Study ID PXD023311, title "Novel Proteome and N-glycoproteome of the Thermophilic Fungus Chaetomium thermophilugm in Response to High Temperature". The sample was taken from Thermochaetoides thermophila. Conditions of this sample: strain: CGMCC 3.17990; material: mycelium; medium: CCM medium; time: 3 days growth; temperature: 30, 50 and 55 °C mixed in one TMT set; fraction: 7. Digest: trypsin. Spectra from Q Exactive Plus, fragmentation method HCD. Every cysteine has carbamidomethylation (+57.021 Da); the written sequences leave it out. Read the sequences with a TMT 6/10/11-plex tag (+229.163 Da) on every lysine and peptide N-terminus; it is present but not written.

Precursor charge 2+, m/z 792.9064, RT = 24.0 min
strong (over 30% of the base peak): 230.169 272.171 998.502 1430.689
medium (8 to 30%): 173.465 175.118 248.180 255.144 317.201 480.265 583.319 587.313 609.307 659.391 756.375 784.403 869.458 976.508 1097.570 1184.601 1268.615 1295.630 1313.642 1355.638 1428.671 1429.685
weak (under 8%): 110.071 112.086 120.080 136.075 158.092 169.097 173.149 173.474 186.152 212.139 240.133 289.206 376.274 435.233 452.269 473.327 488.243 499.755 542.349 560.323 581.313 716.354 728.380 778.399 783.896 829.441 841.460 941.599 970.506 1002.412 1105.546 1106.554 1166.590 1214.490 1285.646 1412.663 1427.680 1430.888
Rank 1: SYEFIEVSEPR (0.99)
Elemental formula: C69[13C]4H110N15[15N]O23; Theoretical neutral mass: 1583.8034 Da; Precursor error: -3.3 ppm; Intensity explained: 69%; Backbone bonds with an ion: 10 of 10; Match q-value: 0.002; Order taken from the database: none
Peak assignments: 112.09 imm(R-NH3), 120.08 imm(F), 136.08 imm(Y), 158.09 y1-NH3, 175.12 y1, 230.17 cleaved tag, 255.14 y2-NH3, 272.17 y2, 289.21 a1, 317.20 b1, 452.27 a2, 480.27 b2, 488.24 y4, 581.31 a3, 587.31 y5, 609.31 b3, 716.35 y6, 728.38 a4, 756.38 b4, 783.90 p-H2O++, 784.40 p-H2O++ iso1, 829.44 y7, 841.46 a5, 869.46 b5, 970.51 a6, 976.51 y8, 998.50 b6, 1097.57 b7, 1105.55 y9, 1106.55 y9 iso1, 1166.59 b8-H2O, 1184.60 b8, 1268.62 y10, 1285.65 a9, 1295.63 b9-H2O, 1313.64 b9